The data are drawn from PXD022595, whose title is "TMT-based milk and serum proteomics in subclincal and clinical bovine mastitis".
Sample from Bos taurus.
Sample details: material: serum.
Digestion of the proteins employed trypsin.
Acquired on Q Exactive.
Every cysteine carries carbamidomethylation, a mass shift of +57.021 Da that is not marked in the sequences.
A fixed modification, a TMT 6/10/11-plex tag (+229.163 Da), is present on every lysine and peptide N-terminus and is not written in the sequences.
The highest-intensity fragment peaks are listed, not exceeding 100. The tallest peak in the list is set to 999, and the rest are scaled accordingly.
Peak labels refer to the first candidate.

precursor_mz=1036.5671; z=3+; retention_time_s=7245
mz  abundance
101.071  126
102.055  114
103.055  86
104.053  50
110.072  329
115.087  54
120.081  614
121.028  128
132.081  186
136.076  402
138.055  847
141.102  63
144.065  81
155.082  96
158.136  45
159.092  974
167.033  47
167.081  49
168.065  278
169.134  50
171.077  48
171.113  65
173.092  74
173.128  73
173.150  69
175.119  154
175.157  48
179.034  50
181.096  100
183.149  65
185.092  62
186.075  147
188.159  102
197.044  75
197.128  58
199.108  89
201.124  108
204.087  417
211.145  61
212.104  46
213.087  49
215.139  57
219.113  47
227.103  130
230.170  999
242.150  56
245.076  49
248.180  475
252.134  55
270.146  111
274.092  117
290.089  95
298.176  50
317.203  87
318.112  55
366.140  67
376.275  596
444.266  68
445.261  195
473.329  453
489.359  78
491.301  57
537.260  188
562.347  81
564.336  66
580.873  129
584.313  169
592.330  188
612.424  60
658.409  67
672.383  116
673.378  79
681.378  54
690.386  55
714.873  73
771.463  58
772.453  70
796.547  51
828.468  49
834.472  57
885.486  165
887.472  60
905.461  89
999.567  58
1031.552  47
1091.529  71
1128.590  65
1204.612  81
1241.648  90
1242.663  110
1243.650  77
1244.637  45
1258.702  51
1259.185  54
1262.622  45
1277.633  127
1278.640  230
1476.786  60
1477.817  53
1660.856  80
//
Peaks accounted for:
101.071: immonium Q
102.055: immonium E
120.081: immonium F
159.092: immonium W
230.170: cleaved tag
317.203: b1
376.275: y1
445.261: b2
491.301: y2
562.347: y3
564.336: a3
580.873: y6++
592.330: b3
672.383: y4-H2O
673.378: y4-NH3
690.386: y4
905.461: b6
1091.529: b7
1204.612: b8
1258.702: y17++
Leading candidate: SQFPESWLWTVIEDLKQADK 0.99
Formula: C136[13C]12H226N29[15N]3O40; Calculated monoisotopic mass: 3106.6948 Da; Mass error: -4.9 ppm; Share of listed intensity explained: 35%; Species: Bos taurus